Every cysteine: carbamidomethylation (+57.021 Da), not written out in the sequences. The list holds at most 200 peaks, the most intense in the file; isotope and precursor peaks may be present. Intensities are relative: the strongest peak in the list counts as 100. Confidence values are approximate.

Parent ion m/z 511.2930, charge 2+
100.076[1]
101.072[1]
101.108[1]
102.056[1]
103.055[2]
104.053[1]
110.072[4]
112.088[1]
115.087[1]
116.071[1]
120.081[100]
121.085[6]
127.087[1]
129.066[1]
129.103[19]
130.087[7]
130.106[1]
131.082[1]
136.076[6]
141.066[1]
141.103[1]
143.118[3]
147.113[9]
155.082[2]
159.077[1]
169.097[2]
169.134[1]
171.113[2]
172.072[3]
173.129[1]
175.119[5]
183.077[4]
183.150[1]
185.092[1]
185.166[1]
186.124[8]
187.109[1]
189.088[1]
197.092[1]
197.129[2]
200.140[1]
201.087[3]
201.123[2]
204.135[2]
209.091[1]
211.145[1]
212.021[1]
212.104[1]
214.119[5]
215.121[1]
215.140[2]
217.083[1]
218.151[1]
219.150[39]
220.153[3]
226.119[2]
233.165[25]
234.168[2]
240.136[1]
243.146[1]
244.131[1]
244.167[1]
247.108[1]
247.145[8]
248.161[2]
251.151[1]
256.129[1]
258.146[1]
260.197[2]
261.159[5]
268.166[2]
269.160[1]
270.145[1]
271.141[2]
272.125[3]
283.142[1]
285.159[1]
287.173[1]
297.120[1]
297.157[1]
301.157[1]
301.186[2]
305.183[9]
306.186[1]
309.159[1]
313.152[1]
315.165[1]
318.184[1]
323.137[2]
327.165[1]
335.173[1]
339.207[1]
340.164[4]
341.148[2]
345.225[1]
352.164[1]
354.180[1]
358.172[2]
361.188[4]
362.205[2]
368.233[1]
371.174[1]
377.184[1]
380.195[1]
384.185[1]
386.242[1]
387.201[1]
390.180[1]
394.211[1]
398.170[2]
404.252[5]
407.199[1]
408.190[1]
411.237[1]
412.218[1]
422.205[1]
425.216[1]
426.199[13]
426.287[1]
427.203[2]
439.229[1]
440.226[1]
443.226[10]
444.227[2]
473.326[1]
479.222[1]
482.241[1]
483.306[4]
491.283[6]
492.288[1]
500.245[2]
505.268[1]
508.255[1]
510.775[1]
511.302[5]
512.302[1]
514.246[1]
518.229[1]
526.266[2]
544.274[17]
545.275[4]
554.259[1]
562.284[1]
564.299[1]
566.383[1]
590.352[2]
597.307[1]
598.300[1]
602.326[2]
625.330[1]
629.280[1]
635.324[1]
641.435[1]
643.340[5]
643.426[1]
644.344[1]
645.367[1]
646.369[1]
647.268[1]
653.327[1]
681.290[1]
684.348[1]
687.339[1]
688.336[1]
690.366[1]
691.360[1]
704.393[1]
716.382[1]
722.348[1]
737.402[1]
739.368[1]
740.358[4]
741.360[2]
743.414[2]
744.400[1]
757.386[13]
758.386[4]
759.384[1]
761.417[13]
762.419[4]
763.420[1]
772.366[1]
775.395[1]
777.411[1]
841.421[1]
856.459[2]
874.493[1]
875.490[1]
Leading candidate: FIGNVSVGTK (90%)
Chemical formula: C46H76N12O14; Monoisotopic mass: 1020.5604 Da; Bond coverage: 9 of 9; Source protein: NADPH:adrenodoxin oxidoreductase, mitochondrial (NCU08005, Q7SAN6); Protein positions: 112-121; Protein's organism: Neurospora crassa; Stretches of unproven order: none
Interpreted peaks: 147.113 y1+; 248.161 y2+; 305.183 y3+; 404.252 y4+; 491.283 y5+; 590.352 y6+; 704.393 y7+; 761.417 y8+; 874.493 y9+; 261.159 b2+; 318.184 b3+; 129.103 y1-H2O+; 130.087 y1-NH3+; 287.173 y3-H2O+; 386.242 y4-H2O+; 757.386 b8-NH3+; 233.165 a2+; 131.082 int(GT-CO); 141.066 int(GT-H2O); 143.118 int(IG-CO); 159.077 int(GT); 169.097 int(VS-H2O); 171.113 int(IG); 172.072 int(GN); 186.124 int(NV-CO); 187.109 int(VS); 214.119 int(NV); 226.119 int(SVG-H2O); 240.136 int(VGT-H2O); 244.131 int(SVG); 258.146 int(VGT); 271.141 int(GNV); 285.159 int(IGN); 358.172 int(GNVS); 101.108 immonium K; 120.081 immonium F; 121.085 immonium F iso1; 130.106 y1-H2O+ iso1; 215.121 int(NV) iso1; 234.168 a2+ iso1; 306.186 y3+ iso1; 492.288 y5+ iso1; 758.386 b8-NH3+ iso1; 759.384 b8-NH3+ iso2; 762.419 y8+ iso1; 763.420 y8+ iso2; 875.490 y9+ iso1

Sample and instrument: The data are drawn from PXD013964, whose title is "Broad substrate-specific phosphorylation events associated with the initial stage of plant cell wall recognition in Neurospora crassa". Species sampled: Neurospora crassa. Recorded for this sample: strain: FGSC 2489; genotype: wild type; medium: Vogel's salts, pre-grown on 2% sucrose; treatment: D-xylose; dose: 2 mM; time: 2 minute. Proteolytic enzyme: trypsin. Run on Q Exactive.